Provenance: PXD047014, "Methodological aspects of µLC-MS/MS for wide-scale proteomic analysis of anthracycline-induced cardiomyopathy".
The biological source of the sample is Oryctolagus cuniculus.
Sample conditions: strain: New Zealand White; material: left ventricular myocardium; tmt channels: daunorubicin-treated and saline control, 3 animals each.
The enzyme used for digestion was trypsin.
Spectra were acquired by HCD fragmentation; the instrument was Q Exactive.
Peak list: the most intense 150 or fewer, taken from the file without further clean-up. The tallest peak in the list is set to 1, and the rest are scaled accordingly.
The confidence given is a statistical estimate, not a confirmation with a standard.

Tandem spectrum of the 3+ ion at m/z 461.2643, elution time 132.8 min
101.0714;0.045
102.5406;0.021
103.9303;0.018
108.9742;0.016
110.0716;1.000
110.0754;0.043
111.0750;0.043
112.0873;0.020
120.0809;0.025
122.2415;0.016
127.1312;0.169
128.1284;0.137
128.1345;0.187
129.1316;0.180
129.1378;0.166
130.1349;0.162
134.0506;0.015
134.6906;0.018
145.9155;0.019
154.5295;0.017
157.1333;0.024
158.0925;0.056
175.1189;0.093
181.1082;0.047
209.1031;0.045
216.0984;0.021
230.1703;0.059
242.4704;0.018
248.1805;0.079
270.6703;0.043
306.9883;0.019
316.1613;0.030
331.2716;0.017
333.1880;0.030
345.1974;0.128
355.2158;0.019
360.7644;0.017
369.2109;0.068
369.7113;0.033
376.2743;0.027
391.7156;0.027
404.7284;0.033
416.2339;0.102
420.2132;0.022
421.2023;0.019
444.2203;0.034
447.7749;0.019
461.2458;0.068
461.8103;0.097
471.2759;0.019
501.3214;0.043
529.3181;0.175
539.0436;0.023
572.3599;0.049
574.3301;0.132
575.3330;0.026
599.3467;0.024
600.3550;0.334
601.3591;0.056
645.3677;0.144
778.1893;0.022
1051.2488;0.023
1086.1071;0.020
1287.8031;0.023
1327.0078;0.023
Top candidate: (tmt)-N(deam)ALAHALQSAR
Posterior probability: 0.99
Next best: none in contention
Calculated mass: 1380.7677 Da
Precursor mass error: +2.5 ppm
Matched intensity: 82%
Neutral mass: 1380.771 Da
Order not shown by the fragments: L7-Q8, S9-A10
Ions assigned:
immonium H: 110.0716
b4+: 600.3550
reporter: 128.1345
reporter: 129.1316
b3+: 529.3181
reporter: 127.1312
reporter: 129.1378
reporter: 130.1349
y6+: 645.3677
reporter: 128.1284
y5+: 574.3301
b1+: 345.1974
b2+: 416.2339
y1+: 175.1189
b5++: 369.2109
whole tag: 230.1703
y1-NH3+: 158.0925
b4+ isotope: 601.3591
a4+: 572.3599
internal AH-CO: 181.1082
internal AH: 209.1031
immonium Q: 101.0714
a3+: 501.3214
immonium H isotope: 111.0750
y4-NH3+: 444.2203
b5++ isotope: 369.7113
b6++: 404.7284
y3+: 333.1880
y3-NH3+: 316.1613
y7++: 391.7156
y5+ isotope: 575.3330
internal QS: 216.0984
immonium R-NH3: 112.0873